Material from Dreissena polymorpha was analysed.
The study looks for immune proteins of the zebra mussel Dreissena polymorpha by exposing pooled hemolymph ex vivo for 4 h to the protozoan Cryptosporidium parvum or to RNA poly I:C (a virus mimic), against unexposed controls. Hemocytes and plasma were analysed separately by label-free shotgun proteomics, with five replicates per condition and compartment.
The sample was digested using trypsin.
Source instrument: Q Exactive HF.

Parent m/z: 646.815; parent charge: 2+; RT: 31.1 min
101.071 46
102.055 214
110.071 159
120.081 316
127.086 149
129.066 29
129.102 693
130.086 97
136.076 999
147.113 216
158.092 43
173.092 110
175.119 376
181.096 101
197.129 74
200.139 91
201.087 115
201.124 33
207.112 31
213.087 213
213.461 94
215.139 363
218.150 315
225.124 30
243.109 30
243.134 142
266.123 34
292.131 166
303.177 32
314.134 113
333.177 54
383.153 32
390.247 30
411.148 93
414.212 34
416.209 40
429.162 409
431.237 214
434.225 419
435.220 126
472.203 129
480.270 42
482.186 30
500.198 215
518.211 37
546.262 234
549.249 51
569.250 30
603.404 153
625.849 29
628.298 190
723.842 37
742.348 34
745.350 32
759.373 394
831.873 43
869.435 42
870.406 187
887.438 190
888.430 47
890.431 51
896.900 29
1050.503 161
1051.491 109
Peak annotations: 175.119 (y1 +R) | 303.177 (y2 +Q) | 431.237 (y3 +Q) | 546.262 (y4 +D) | 759.373 (y6 +NV) | 887.438 (y7 +Q) | 1050.503 (y8 +Y) | 243.134 (b2 +EL) | 158.092 (y1-NH3) | 414.212 (y3-NH3) | 628.298 (y5-NH3) | 742.348 (y6-NH3) | 870.406 (y7-NH3) | 435.220 (y7-H2O²⁺) | 225.124 (b2-H2O) | 102.055 (a1) | 215.139 (a2) | 243.109 (internal QN) | 292.131 (internal YQ) | 101.071 (Imm-Q) | 136.076 (Imm-Y)
Call: ELYQNVDQQR
Probability correct: 0.99
Molecular formula: C54H85N17O20
Calculated monoisotopic mass: 1291.6157 Da
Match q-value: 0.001
Taxon: Dreissena polymorpha
Precursor neutral mass: 1291.615 Da